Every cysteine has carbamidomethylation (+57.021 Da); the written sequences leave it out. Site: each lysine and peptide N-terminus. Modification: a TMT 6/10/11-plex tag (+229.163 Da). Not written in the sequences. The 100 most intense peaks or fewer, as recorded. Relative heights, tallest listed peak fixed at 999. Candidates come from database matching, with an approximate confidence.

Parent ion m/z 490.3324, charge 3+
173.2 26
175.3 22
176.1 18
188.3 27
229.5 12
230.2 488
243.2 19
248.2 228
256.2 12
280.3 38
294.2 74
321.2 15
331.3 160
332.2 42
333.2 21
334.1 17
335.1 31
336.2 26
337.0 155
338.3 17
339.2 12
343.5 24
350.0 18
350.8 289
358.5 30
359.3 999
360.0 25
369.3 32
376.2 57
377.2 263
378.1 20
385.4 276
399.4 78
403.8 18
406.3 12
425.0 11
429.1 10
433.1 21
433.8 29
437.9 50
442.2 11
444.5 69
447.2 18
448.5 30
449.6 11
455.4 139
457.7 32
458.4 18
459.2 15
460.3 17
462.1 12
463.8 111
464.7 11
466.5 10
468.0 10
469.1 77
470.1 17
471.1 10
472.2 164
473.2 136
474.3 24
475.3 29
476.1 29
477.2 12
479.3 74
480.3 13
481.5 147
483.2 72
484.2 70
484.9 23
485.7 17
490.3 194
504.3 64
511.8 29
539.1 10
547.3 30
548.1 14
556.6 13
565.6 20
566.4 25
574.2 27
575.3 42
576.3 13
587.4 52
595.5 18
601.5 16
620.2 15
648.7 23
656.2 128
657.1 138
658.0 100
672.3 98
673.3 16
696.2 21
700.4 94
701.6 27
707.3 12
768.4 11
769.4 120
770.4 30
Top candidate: KLPPAGAK 0.99
PTMs: only the fixed ones
Bonds covered: 6 of 7
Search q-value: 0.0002
Protein's organism: Mus musculus
Order not fixed by the main ion series: G6-A7
Peak labels: y1 at 376.2; y3 at 504.3; y4 at 575.3; y5 at 672.3; y5(2+) at 337.0; y6 at 769.4; y6(2+) at 385.4; b1 at 587.4; b2 at 700.4; b2(2+) at 350.8; y1-17 at 359.3; y4 M+1 at 576.3; y5 M+1 at 673.3; b2 M+1 at 701.6; y6 M+1 at 770.4

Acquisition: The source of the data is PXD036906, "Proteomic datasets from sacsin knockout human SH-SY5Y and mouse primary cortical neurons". Derived from Mus musculus. The peptides result from digestion with trypsin. The peptide ions were fragmented by CID. MS2 resolution: low (0.5 m/z tolerance).